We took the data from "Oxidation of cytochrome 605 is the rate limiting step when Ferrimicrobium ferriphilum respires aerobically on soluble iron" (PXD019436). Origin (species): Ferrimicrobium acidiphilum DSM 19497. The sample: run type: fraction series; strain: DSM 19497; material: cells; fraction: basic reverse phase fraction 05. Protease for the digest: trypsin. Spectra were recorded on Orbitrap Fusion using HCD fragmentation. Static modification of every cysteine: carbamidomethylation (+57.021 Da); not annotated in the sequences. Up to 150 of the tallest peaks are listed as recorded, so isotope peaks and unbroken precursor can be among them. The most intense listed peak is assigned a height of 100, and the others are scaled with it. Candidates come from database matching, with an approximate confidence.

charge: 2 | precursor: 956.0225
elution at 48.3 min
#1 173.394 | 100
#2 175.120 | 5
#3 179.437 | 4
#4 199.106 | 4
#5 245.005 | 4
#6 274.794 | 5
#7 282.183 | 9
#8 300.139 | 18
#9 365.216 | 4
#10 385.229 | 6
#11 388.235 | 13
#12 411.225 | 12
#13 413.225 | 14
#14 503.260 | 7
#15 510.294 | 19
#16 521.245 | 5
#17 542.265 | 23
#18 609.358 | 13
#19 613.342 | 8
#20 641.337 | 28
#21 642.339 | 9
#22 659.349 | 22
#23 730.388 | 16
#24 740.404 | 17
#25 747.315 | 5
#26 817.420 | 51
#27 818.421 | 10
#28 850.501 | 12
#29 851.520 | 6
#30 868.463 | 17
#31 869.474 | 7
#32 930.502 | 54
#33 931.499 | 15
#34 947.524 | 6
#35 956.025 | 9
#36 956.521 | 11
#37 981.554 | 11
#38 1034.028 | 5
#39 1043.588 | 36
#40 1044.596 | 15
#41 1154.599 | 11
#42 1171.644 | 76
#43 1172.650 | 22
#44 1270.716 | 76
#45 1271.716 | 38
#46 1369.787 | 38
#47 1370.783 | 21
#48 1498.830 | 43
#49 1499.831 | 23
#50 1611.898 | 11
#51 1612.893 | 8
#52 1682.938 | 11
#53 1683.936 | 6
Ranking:
1. MPALEVVQILSAGVDNVR, 0.99
Mods: none
Theoretical neutral mass: 1910.0295 Da
Intensity explained: 82%
Bond coverage: 14 of 17
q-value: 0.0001
Precursor neutral mass: 1910.030 Da
Ions assigned:
  175.120 y(1)
  388.235 y(3)
  503.260 y(4)
  659.349 y(6)
  730.388 y(7)
  817.420 y(8)
  930.502 y(9)
  1043.588 y(10)
  1171.644 y(11)
  1270.716 y(12)
  1369.787 y(13)
  1498.830 y(14)
  1611.898 y(15)
  1682.938 y(16)
  300.139 b(3)
  413.225 b(4)
  542.265 b(5)
  641.337 b(6)
  740.404 b(7)
  868.463 b(8)
  981.554 b(9)
  385.229 a(4)
  613.342 a(6)
  956.025 precursor++
  282.183 int. PAL
  411.225 int. PALE
  510.294 int. PALEV
  642.339 b(6) M+1
  818.421 y(8) M+1
  869.474 b(8) M+1
  931.499 y(9) M+1
  956.521 precursor++ M+1
  1044.596 y(10) M+1
  1172.650 y(11) M+1
  1271.716 y(12) M+1
  1370.783 y(13) M+1
  1499.831 y(14) M+1
  1612.893 y(15) M+1
  1683.936 y(16) M+1